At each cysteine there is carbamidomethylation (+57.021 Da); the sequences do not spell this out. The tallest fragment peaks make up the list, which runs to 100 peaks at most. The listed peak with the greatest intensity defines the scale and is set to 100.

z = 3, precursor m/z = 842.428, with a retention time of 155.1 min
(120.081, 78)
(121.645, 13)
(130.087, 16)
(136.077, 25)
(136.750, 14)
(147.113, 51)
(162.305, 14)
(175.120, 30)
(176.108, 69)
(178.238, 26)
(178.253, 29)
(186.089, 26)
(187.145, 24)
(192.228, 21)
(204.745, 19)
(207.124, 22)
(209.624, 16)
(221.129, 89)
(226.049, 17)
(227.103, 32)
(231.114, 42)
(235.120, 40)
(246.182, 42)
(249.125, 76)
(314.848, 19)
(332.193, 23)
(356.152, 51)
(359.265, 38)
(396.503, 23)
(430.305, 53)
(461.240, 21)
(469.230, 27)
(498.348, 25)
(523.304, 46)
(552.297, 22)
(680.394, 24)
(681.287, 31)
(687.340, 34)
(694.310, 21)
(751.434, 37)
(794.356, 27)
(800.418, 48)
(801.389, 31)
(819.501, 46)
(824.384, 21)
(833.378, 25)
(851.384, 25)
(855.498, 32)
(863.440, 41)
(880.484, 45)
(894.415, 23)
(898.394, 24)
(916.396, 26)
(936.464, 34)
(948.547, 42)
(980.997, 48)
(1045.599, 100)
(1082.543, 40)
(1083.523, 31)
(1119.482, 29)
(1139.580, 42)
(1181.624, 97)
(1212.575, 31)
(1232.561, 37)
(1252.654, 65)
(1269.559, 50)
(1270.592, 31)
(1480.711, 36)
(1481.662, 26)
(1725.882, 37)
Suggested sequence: FTIGFPHPEGEGPNPEEIFALVK - very strong
Modified residues: none | Elemental formula: C119H173N27O34 | Cleavages seen: 12 of 22 | Source protein: Protein FRG1 homolog (frg-1, O18282)
What each peak is:
mz,ion
147.113,y1
246.182,y2
359.265,y3
430.305,y4
819.501,y7
948.547,y8
1045.599,y9
523.304,y9 2+
1725.882,y16
863.440,y16 2+
1082.543,y20 2+
249.125,b2
800.418,b7
1083.523,b10
1212.575,b11
1480.711,b14
130.087,y1-NH3
231.114,b2-H2O
221.129,a2
461.240,internal EIFA
469.230,internal PEEI
687.340,internal PEEIFA
120.081,immonium F

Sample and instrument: Origin (species): Caenorhabditis elegans. The study asks how two protective Pseudomonas isolates from the natural C. elegans microbiota change the host proteome. Wild-type worms were raised on peptone-free medium plates with lawns of P. lurida MYb11, P. fluorescens MYb115 or the control E. coli OP50, and were harvested as young adults, with four biological replicates per diet. Experimental condition: material: whole body; genotype: wild type; treatment: Pseudomonas lurida MYb11; time: 12 h post L4 (young adult); medium: peptone-free medium plates. Peptides were produced with trypsin as the protease. Instrument used: Orbitrap Fusion Lumos. Fragmentation used: HCD.